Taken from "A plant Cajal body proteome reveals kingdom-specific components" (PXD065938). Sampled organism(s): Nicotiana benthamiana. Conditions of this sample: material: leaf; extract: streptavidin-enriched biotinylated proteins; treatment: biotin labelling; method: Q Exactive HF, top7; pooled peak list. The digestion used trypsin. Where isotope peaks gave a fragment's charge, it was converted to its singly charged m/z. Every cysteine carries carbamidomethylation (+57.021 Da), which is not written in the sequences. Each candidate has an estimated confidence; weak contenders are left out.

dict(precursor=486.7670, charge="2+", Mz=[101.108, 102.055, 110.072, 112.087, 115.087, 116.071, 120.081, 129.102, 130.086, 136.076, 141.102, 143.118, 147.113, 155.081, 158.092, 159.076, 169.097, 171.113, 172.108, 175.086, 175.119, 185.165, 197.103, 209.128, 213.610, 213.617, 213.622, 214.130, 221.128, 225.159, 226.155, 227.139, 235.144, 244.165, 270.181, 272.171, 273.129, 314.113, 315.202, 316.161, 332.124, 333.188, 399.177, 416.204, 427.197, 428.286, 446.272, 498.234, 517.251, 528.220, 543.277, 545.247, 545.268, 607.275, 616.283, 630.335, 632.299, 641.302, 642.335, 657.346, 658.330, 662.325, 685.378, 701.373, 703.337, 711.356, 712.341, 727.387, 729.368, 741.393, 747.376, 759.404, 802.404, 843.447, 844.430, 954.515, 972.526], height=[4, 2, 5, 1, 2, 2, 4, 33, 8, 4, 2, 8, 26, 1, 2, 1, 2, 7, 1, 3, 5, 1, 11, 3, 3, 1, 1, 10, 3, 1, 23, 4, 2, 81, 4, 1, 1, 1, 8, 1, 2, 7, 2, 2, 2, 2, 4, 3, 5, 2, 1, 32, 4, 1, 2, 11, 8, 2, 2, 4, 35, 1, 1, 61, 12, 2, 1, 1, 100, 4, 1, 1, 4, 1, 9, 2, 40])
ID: GRW(ox)ELAPK
Chance of being right: 0.90
Error: +0.6 ppm
Peaks accounted for:
y1+	147.11
y2+	244.17
y3+	315.20
y4+	428.29
y6+	759.40
b2+	214.13
b3+	416.20
b4+	545.25
b4++	273.13
b5+	658.33
b6+	729.37
y1-H2O+	129.10
y1-NH3+	130.09
y2-H2O+	226.16
y2-NH3+	227.14
y6-H2O+	741.39
b2-NH3+	197.10
b3-NH3+	399.18
b4-NH3+	528.22
b5-NH3+	641.30
b6-H2O+	711.36
b6-NH3+	712.34
a4+	517.25
a5+	630.34
a6+	701.37
prec+	972.53
internal AP-CO	141.10
internal AP	169.10
internal W(ox)E-H2O	314.11
internal W(ox)E	332.12
immonium K	101.11
immonium E	102.06
immonium R-NH3	112.09